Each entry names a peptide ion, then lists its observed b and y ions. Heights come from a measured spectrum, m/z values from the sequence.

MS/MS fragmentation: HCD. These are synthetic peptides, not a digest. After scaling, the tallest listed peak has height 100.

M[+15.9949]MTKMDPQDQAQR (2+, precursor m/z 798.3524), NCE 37
175.119 9 y1
279.083 22 b2
303.178 4 y2
380.131 5 b3
502.273 16 y4
608.791 5 y10(2+)
617.300 3 y5
754.293 3 b6
842.411 100 y7
957.438 15 y8
1088.479 19 y9
1216.574 4 y10
1317.622 4 y11

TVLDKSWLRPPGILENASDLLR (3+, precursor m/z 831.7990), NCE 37
175.119 52 y1
201.123 100 b2
288.203 5 y2
401.287 56 y3
516.314 5 y4
603.346 12 y5
644.361 7 b6
649.359 5 y12(2+)
674.383 13 y6
697.886 28 y13(2+)
775.936 19 y14(2+)
788.426 23 y7
832.478 39 y15(2+)
917.469 20 y8
925.518 38 y16(2+)
969.034 86 y17(2+)
1030.553 18 y9
1033.081 55 y18(2+)
1090.595 45 y19(2+)
1143.637 5 y10
1147.137 41 y20(2+)
1200.658 6 y11
1297.711 11 y12
1394.764 39 y13

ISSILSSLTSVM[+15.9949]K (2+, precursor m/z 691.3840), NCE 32
147.113 5 y1
201.123 42 b2
288.155 37 b3
294.148 31 y2
393.217 10 y3
401.239 30 b4
480.249 27 y4
491.268 2 y9(2+)
514.324 5 b5
581.296 25 y5
601.356 1 b6
688.388 3 b7
694.380 14 y6
781.412 36 y7
868.444 100 y8
981.529 74 y9
1094.613 12 y10
1181.645 18 y11
1268.677 18 y12